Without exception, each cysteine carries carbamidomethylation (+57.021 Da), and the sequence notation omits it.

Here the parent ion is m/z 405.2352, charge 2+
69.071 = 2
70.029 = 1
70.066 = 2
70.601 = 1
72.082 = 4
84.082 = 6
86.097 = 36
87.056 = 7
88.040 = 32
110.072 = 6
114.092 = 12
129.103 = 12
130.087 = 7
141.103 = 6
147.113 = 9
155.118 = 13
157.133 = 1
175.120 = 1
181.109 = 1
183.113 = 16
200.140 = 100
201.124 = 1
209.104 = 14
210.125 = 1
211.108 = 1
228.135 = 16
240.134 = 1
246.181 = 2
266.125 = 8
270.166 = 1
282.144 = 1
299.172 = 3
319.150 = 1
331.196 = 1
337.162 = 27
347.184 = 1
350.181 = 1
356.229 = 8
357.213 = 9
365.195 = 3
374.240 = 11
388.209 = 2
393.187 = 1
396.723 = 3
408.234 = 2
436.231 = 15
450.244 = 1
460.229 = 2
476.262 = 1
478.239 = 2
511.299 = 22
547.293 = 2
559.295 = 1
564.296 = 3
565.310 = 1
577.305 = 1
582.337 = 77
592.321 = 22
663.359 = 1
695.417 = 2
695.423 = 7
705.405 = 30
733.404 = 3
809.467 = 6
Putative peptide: NIAHQVK (confidence 99%)
Formula: C35H60N12O10
Theoretical neutral mass: 808.4555 Da
Precursor mass error: +0.4 ppm
Share of listed intensity explained: 72%
Cleavages seen: 6 of 6
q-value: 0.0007
What each peak is:
69.071 = 2 n/a
70.029 = 1 n/a
70.066 = 2 n/a
70.601 = 1 n/a
72.082 = 4 imm. V
84.082 = 6 imm. K-NH3
86.097 = 36 imm. L/I
87.056 = 7 a1
88.040 = 32 n/a
110.072 = 6 imm. H
114.092 = 12 n/a
129.103 = 12 y1-H2O
130.087 = 7 y1-NH3
141.103 = 6 n/a
147.113 = 9 y1
155.118 = 13 n/a
157.133 = 1 n/a
175.120 = 1 n/a
181.109 = 1 internal AH-CO
183.113 = 16 n/a
200.140 = 100 a2
201.124 = 1 n/a
209.104 = 14 internal AH
210.125 = 1 b2-H2O
211.108 = 1 b2-NH3
228.135 = 16 b2
240.134 = 1 n/a
246.181 = 2 y2
266.125 = 8 internal HQ
270.166 = 1 n/a
282.144 = 1 b3-NH3
299.172 = 3 b3
319.150 = 1 n/a
331.196 = 1 n/a
337.162 = 27 internal AHQ
347.184 = 1 n/a
350.181 = 1 n/a
356.229 = 8 y3-H2O
357.213 = 9 y3-NH3
365.195 = 3 internal HQV
374.240 = 11 y3
388.209 = 2 n/a
393.187 = 1 n/a
396.723 = 3 precursor-NH3++
408.234 = 2 a4
436.231 = 15 b4
450.244 = 1 internal IAHQ
460.229 = 2 n/a
476.262 = 1 n/a
478.239 = 2 n/a
511.299 = 22 y4
547.293 = 2 n/a
559.295 = 1 n/a
564.296 = 3 n/a
565.310 = 1 y5-NH3
577.305 = 1 n/a
582.337 = 77 y5
592.321 = 22 n/a
663.359 = 1 b6
695.417 = 2 n/a
695.423 = 7 y6
705.405 = 30 n/a
733.404 = 3 n/a
809.467 = 6 precursor

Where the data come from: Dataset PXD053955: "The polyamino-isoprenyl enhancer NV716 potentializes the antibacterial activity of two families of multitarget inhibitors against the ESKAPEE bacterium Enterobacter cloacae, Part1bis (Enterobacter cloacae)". Source species: Enterobacter cloacae. Experimental condition: strain: ATCC 23355; material: cell lysate; extract: streptavidin enrichment of click-labelled proteins. Cleavage enzyme: trypsin. The spectra were recorded on Q Exactive Plus. Fragment peaks have been charge-reduced to 1+ wherever their charge could be determined.